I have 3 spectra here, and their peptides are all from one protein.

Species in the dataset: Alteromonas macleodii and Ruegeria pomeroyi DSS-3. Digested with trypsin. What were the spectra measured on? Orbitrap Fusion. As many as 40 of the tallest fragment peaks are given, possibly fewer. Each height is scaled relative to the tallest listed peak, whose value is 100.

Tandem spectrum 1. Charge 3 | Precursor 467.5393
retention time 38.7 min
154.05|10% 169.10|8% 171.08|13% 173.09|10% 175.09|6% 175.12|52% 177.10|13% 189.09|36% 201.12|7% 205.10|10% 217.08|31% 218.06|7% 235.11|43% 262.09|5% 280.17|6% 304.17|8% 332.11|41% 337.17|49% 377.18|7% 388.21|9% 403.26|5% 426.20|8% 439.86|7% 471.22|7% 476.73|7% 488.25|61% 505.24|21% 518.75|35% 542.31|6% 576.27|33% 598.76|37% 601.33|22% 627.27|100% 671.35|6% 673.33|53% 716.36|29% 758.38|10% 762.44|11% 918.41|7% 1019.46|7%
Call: FGC(cam)TC(cam)SEERVR
ID confidence: 99%
Alternative assignments: none
Annotated peaks: 175.12 y1+, 177.10 a2+, 205.10 b2+, 280.17 y4++, 388.21 y6++, 518.75 y8++, 542.31 y4-NH3+, 598.76 y9++, 627.27 y10++, 671.35 y5-NH3+, 758.38 y6-NH3+, 918.41 y7-NH3+, 1019.46 y8-NH3+
Further peaks fit a co-eluting peptide: SEDLPTDR/2 at m/z 466.72, with 217.08 b2+, 332.11 b3+, 488.25 y4+, 601.33 y5+, 716.36 y6+

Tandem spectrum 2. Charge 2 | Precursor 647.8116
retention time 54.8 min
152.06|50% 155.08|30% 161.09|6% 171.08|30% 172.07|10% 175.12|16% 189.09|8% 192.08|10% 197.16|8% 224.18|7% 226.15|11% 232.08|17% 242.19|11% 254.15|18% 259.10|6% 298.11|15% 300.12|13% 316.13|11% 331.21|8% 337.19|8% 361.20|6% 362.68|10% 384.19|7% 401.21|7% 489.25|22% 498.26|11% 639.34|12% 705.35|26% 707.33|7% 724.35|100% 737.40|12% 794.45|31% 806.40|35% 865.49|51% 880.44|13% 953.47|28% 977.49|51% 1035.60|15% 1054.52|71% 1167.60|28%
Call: STEPGVPEHWR
ID confidence: 99%
Alternative assignments: none
Annotated peaks: 161.09 a2+, 171.08 b2-H2O+, 175.12 y1+, 189.09 b2+, 254.15 internal-PGV, 300.12 b3-H2O+, 361.20 y2+, 362.68 y5++, 489.25 y8++, 498.26 y3+, 707.33 y5-NH3+, 724.35 y5+, 806.40 y6-NH3+, 880.44 y7+, 977.49 y8+
Further peaks fit a co-eluting peptide: NGSGIAGSFTVRK/2 at m/z 647.35, with 172.07 b2+, 259.10 b3+, 316.13 b4+, 794.45 y7+, 865.49 y8+, 1035.60 y10+

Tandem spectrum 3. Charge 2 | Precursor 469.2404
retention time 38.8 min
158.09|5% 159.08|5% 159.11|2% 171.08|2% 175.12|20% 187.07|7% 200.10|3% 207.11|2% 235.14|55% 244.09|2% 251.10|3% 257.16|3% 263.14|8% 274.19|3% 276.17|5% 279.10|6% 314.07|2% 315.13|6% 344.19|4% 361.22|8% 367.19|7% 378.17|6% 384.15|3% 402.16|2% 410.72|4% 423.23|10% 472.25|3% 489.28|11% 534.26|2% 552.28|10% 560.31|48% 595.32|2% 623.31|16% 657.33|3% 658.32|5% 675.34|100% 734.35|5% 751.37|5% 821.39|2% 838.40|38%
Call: VYDAQSVR
ID confidence: 99%
Alternative assignments: none
Annotated peaks: 158.09 y1-NH3+, 159.08 internal-DA-CO, 175.12 y1+, 187.07 internal-DA, 200.10 internal-AQ, 235.14 a2+, 251.10 internal-YD-CO, 257.16 y2-NH3+, 263.14 b2+, 274.19 y2+, 279.10 internal-YD, 315.13 internal-DAQ, 344.19 y3-NH3+, 361.22 y3+, 378.17 b3+, 402.16 internal-DAQS, 472.25 y4-NH3+, 489.28 y4+, 560.31 y5+, 657.33 y6-H2O+, 658.32 y6-NH3+, 675.34 y6+, 838.40 y7+

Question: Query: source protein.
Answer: Chaperonin, 33 kDa (hslO, Q5LWH7, Ruegeria pomeroyi).

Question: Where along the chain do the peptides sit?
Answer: STEPGVPEHWR (174-184), VYDAQSVR (261-268), FGCTCSEERVR (269-279).

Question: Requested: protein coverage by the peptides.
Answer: In residues: 30 of 326, or 9%.